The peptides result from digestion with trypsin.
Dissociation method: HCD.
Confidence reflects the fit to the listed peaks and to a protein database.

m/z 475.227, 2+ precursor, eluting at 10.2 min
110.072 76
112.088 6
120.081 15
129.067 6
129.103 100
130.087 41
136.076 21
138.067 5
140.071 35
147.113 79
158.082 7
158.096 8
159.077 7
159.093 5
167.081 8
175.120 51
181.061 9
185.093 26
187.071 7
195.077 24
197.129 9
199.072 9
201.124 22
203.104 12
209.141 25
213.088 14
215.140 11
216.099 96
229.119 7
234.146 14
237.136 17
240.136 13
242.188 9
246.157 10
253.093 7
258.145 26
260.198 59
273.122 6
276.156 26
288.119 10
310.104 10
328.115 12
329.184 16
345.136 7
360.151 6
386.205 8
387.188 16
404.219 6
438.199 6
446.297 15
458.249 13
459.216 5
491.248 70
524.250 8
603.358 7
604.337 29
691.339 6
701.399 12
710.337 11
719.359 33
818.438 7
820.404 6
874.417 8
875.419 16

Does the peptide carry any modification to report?
No.

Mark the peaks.
147.113 y1+ +K
276.156 y2+ +E
404.219 y3+ +Q
491.248 y4+ +S
604.337 y5+ +L
719.359 y6+ +D
820.404 y7+ +T
459.216 b4+
129.103 y1-H2O+
130.087 y1-NH3+
258.145 y2-H2O+
386.205 y3-H2O+
387.188 y3-NH3+
213.088 b2-H2O+
328.115 b3-H2O+
203.104 a2+
329.184 internal LSQ

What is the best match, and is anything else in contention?
ETDLSQEK, very high

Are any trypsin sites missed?
No.